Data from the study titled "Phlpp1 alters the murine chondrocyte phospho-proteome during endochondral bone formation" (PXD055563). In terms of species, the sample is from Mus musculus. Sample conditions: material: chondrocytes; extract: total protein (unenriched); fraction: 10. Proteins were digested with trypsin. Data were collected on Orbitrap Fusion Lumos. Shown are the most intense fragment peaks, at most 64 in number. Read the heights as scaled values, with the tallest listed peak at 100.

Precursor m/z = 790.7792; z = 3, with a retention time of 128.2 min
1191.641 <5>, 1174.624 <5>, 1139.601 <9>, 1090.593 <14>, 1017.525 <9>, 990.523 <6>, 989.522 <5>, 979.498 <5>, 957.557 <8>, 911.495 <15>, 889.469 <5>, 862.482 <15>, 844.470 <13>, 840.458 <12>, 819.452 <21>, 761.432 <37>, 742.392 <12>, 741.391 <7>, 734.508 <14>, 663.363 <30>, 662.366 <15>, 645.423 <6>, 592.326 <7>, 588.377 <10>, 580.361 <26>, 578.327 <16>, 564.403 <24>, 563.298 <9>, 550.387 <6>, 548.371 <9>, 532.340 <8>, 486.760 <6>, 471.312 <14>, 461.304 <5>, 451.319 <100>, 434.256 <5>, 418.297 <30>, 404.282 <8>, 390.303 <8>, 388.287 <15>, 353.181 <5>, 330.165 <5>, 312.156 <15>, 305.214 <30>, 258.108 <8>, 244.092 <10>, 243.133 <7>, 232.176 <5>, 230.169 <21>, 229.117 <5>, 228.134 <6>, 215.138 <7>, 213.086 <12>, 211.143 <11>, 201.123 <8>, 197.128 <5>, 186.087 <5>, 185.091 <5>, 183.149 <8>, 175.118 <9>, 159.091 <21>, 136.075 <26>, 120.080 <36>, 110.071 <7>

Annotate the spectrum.
451.319 [y1], 564.403 [y2], 734.508 [y4], 434.256 [b1], 563.298 [b2], 662.366 [b3], 761.432 [b4], 862.482 [b5], 1090.593 [b7], 1191.641 [b8], 844.470 [b5-H2O], 957.557 [b6-H2O], 312.156 [internal-TID-H2O], 330.165 [internal-TID], 159.091 [imm. W], 305.214 [whole tag]

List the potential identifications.
1. [+304.2071]-EEVVTIDTWMQGLLK[+304.2071] - very high, 99%

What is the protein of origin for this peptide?
Glutathione S-transferase P 2 (Gstp2, P46425), residues 31 to 45 (shared; other genes: 1).